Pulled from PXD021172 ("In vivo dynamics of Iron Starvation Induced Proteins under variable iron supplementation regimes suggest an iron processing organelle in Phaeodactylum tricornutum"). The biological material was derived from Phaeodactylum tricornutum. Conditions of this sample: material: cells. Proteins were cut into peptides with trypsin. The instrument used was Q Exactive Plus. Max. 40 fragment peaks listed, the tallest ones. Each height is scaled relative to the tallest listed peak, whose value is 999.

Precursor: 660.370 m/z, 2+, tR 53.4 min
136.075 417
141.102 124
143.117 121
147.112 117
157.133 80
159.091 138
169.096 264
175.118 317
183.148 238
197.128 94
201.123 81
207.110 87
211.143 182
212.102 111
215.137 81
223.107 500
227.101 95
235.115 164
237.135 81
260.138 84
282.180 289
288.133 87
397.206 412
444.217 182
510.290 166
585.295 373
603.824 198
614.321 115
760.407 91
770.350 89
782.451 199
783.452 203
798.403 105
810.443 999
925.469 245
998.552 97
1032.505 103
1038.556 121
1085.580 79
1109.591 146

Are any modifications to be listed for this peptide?
No modification to report.

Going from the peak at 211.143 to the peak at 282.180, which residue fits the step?
Delta = 71.037; match: alanine (A) (residue mass 71.037).

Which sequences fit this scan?
IPALDPVGIPGDR
Certainty: confident, 99%

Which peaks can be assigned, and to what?
175.118 [y1], 444.217 [y4], 614.321 [y6], 810.443 [y8], 925.469 [y9], 1038.556 [y10], 1109.591 [y11], 603.824 [y12++], 211.143 [b2], 282.180 [b3], 510.290 [b5], 183.148 [a2], 141.102 [internal PA-CO], 169.096 [internal PA], 197.128 [internal PV], 397.206 [internal PALD]

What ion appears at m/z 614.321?
Peak m/z 614.321 -> y6: the last 6 residues (GIPGDR), charge 1+.

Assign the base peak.
Peak at m/z 810.443, assigned y8: the last 8 residues (PVGIPGDR), charge 1+.

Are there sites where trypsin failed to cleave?
No missed cleavages.